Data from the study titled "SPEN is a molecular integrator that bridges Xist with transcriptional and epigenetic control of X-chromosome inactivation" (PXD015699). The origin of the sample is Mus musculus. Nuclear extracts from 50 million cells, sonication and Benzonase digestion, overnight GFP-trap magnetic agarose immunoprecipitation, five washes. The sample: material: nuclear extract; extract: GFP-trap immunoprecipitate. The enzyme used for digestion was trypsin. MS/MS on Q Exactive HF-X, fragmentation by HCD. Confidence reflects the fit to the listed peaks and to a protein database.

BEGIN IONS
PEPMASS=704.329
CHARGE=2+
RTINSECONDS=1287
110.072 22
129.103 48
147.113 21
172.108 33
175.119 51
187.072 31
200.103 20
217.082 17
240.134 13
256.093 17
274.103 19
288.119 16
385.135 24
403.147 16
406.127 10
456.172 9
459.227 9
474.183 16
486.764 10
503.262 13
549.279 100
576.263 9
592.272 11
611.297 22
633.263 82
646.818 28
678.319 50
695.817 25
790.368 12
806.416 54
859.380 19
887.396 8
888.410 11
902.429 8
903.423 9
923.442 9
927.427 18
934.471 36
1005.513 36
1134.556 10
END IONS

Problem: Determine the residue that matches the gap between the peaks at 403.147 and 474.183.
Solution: Measured gap 71.036 versus residue mass 71.037: a match to alanine (A).

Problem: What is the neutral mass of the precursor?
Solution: With 1.00728 as the proton mass, (m/z − 1.00728) × 2 = 1406.643 Da.

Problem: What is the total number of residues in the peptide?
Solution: 12 residues.

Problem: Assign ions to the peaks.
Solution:
172.108 → internal AQ-CO
175.119 → y1
187.072 → b2
200.103 → internal AQ
217.082 → internal SE
256.093 → b3-H2O
274.103 → b3
288.119 → internal ASE
385.135 → b4-H2O
403.147 → b4
456.172 → b5-H2O
459.227 → y7-NH3 2+
474.183 → b5
503.262 → y8 2+
549.279 → y4
611.297 → y10 2+
646.818 → y11 2+
678.319 → y5
695.817 → prec-NH3 2+
806.416 → y6
859.380 → b8
934.471 → y7
1005.513 → y8
1134.556 → y9

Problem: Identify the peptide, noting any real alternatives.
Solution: DASEAQKEPNYR (confidence 99%)

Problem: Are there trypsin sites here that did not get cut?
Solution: 1, after K7.

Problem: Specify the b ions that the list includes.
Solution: b2, b3, b4, b5 and b8.

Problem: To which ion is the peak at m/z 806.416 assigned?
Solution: The identity of the m/z 806.416 peak is y6: the last 6 residues (KEPNYR), charge 1+.

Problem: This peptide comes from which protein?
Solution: Zinc finger protein 462 (Znf462, B1AWL2), residues 757 to 768.